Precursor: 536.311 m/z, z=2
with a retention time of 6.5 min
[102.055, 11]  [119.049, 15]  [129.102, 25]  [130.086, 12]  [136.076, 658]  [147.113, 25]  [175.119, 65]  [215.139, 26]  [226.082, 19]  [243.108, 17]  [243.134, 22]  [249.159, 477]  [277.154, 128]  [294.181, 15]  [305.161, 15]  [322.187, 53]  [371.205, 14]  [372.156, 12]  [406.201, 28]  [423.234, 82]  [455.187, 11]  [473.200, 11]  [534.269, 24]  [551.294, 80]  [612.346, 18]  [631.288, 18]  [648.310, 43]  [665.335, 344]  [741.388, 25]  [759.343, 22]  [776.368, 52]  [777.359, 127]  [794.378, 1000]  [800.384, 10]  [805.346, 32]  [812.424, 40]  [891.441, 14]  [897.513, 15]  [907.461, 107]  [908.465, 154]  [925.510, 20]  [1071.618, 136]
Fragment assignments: y1 +K at 147.113 | b3 +RVD at 371.205 | b5 +IQ at 612.346 | b6 +E at 741.388 | b7 +A at 812.424 | b8 +L at 925.510 | y1-H2O at 129.102 | y1-NH3 at 130.086 | a8 at 897.513 | precursor at 1071.618 | Imm-E at 102.055
Candidates, best first:
1) RVDIQEALK	90%
Monoisotopic mass: 1070.6084 Da
Backbone bonds with an ion: 5 of 8
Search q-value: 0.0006
Measured neutral mass: 1070.607 Da
Further peaks fit a co-eluting peptide: YLENQTFR (2+), giving y1 at 175.119 | b2 at 277.154 | y2 at 322.187 | y3 at 423.234 | y4 at 551.294 | y5 at 665.335 | y6 at 794.378 | y7 at 907.461

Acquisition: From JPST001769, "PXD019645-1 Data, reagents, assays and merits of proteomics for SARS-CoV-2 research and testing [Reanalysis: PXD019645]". enzyme=trypsin. Mass spectrometer used: Orbitrap Fusion Lumos.